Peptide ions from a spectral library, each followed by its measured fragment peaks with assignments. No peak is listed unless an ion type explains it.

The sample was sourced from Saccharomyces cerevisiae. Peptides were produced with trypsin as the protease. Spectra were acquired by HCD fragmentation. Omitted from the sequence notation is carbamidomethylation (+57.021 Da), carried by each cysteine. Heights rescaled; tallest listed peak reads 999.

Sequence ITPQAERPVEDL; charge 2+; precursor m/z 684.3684
-----
577.3024, int 999 y10++
928.4828, int 308 y8
1153.5961, int 264 y10
226.1208, int 189 internal PQ
187.1460, int 143 a2
568.7897, int 133 y10-NH3++
1056.5427, int 115 y9
215.1411, int 96 b2
857.4451, int 67 y7
247.1313, int 57 y2
627.8268, int 57 y11++
198.1258, int 52 internal PQ-CO
297.1588, int 40 internal PQA
728.4011, int 39 y6
572.2990, int 38 y5
582.3051, int 38 internal PQAER
568.2983, int 36 y10-H2O++
1039.5182, int 34 y9-NH3
132.1029, int 33 y1
519.7700, int 33 y9-H2O++
389.7188, int 23 b7-H2O++
528.7753, int 18 y9++
675.3641, int 18 precursor-H2O++
796.4397, int 17 b7
426.2030, int 16 internal PQAE
358.1650, int 14 y3-H2O
376.1756, int 14 y3
197.1306, int 12 b2-H2O
245.0793, int 10 internal ED
229.1204, int 10 y2-H2O
1254.6427, int 10 y11
1121.6035, int 10 b10
-----
Probability correct: 0.99

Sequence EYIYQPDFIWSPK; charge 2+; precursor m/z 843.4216
-----
989.5170, int 999 y8
293.1158, int 834 b2
265.1207, int 535 a2
136.0767, int 386 Y immonium
120.0816, int 345 F immonium
406.2012, int 290 b3
244.1678, int 287 y2
1280.6417, int 271 y10
517.2825, int 236 y4
129.1032, int 205 y1-H2O
1100.5515, int 173 y9-NH3
292.1318, int 167 internal YQ
331.2010, int 163 y3
1117.5764, int 160 y9
249.1620, int 158 internal YI-CO
275.1051, int 149 b2-H2O
388.1907, int 145 b3-H2O
277.1572, int 137 internal YI
746.3572, int 136 internal PDFIWS
159.0930, int 120 W immonium
360.1598, int 114 internal PDF
777.4343, int 110 y6
147.1137, int 109 y1
473.2444, int 89 internal PDFI
226.1571, int 63 y2-H2O
130.0872, int 62 y1-NH3
-----
Probability correct: 0.99